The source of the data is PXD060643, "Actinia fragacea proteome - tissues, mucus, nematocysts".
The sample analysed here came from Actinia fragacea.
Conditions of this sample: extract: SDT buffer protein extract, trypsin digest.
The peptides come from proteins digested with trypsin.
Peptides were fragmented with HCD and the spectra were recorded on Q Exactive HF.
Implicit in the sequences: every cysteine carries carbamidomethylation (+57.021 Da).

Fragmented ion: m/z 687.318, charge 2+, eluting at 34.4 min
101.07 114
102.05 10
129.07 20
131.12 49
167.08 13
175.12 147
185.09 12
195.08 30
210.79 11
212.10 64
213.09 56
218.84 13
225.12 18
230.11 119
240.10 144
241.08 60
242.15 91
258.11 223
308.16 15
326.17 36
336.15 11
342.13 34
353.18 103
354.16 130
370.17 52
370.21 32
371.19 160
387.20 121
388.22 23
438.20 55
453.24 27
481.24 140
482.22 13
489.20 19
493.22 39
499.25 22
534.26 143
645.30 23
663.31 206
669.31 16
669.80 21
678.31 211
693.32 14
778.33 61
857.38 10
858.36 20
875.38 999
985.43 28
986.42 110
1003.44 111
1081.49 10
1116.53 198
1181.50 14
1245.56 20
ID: QELQPDEFPDR (firm, 99%)
PTMs: none
Formula: C59H88N16O22
Calculated mass: 1372.6259 Da
Bonds covered: 8 of 10
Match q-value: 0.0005
Order not shown by the fragments: Q1-E2, P9-D10
Annotation:
101.07 → a1
102.05 → imm E
175.12 → y1
185.09 → internal PD-28
213.09 → internal PD
230.11 → a2
240.10 → b2-18
241.08 → b2-17
242.15 → internal LQ
258.11 → b2
342.13 → internal PDE
353.18 → b3-18
354.16 → b3-17
370.17 → y3-17
371.19 → b3
387.20 → y3
438.20 → y7^2
481.24 → b4-18
482.22 → b4-17
489.20 → internal PDEF
493.22 → y8-18^2
499.25 → b4
534.26 → y4
645.30 → y5-18
663.31 → y5
678.31 → precursor-18^2
693.32 → b6-18
778.33 → y6
857.38 → y7-18
858.36 → y7-17
875.38 → y7
985.43 → y8-18
986.42 → y8-17
1003.44 → y8
1116.53 → y9
1181.50 → b10-18